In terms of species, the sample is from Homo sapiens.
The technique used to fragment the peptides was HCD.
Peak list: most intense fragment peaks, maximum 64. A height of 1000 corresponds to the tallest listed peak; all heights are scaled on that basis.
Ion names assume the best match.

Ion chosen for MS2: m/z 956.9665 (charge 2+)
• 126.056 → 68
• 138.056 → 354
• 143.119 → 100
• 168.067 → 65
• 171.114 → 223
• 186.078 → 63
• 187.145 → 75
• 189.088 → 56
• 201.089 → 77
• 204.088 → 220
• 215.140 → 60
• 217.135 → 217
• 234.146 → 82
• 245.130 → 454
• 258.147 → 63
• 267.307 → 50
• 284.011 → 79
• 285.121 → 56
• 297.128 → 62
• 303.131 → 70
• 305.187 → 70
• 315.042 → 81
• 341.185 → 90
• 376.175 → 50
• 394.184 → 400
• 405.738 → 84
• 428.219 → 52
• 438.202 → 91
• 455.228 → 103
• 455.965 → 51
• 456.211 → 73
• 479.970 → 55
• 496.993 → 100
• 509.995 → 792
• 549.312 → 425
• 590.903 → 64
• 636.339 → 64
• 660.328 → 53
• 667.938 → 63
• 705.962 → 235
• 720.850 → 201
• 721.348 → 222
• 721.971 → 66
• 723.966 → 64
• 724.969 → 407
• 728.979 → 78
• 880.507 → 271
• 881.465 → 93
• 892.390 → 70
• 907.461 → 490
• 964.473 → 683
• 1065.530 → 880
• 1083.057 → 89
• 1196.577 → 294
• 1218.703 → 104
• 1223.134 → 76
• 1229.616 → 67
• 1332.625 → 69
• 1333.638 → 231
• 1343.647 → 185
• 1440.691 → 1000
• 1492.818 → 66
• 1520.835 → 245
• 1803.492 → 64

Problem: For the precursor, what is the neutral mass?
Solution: From (m/z − 1.00728) × 2 we get 1911.918 Da.

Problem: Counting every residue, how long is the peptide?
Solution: The peptide has 19 residues.

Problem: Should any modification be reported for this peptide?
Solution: None.

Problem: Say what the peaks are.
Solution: y2 +SK (234.146) | y3 +A (305.187) | y5 +PF (549.312) | y6 +S (636.339) | y9 +PSS (907.461) | y10 +G (964.473) | y11 +T (1065.530) | y12 +M (1196.577) | y13 +F (1343.647) | y14 +P (1440.691) | y14^2+ (720.850) | b2 +GI (171.114) | b3 +S (258.147) | b4-H2O (341.185) | b5-H2O (455.228) | b5-NH3 (456.211) | a2 (143.119) | int ST (189.088) | int PF-CO (217.135) | int PF (245.130) | int STN-H2O (285.121) | int STN (303.131) | int PFM (376.175) | y14^2+ isotope (721.348)

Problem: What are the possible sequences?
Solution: GISTNPFMTGPSSSPFASK
Conf.: secure
Alternatives: nothing close

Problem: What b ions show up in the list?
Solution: b2 and b3.

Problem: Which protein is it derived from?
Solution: Arf-GAP domain and FG repeat-containing protein 2 (AGFG2, O95081), residues 455 to 473.

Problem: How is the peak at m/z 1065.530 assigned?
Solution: The m/z 1065.530 peak is y11, meaning the last 11 residues (TGPSSSPFASK), charge 1+.

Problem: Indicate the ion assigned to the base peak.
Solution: The identity of the m/z 1440.691 peak is y14: the last 14 residues (PFMTGPSSSPFASK), charge 1+.